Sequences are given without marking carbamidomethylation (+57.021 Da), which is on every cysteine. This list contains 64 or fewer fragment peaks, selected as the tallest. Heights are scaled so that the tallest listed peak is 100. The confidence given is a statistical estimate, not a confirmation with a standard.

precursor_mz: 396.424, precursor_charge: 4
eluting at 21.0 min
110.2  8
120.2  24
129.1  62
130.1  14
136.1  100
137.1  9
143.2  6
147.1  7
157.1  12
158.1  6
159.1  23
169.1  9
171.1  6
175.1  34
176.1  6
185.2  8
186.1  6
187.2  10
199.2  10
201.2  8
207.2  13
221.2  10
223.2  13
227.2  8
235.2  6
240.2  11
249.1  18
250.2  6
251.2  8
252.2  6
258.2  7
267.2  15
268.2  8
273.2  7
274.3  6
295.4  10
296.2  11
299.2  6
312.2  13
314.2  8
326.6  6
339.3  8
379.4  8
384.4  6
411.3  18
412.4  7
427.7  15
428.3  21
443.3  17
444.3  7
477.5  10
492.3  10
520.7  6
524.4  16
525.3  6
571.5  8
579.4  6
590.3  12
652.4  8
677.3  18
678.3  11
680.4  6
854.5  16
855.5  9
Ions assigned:
| m/z | ion |
|---|---|
| 175.1 | y1 +R |
| 312.2 | y2 +H |
| 443.3 | y3 +M |
| 590.3 | y4 +F |
| 677.3 | y5 +S |
| 339.3 | y5^2+ |
| 267.2 | b2 +EH |
| 249.1 | b2-H2O |
| 110.2 | imm H |
| 120.2 | imm F |
| 136.1 | imm Y |
| 444.3 | y3 13C |
Rank 1: EHPESYYSFMHR
Conf.: very high, 99%
Calculated mass: 1581.6671 Da; Intensity explained: 34%; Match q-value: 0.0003; Order not shown by the fragments: E1-H2, P3-Y7

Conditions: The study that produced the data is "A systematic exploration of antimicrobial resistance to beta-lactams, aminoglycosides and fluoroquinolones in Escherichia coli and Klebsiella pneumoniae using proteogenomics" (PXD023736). The biological source of the sample is Escherichia coli. Experimental condition: material: cell pellet; medium: Mueller-Hinton II broth; time: overnight culture. The proteins underwent trypsin digestion. Mass spectrometer Orbitrap Fusion Lumos, fragmentation HCD. Fragment tolerance: 0.5 m/z.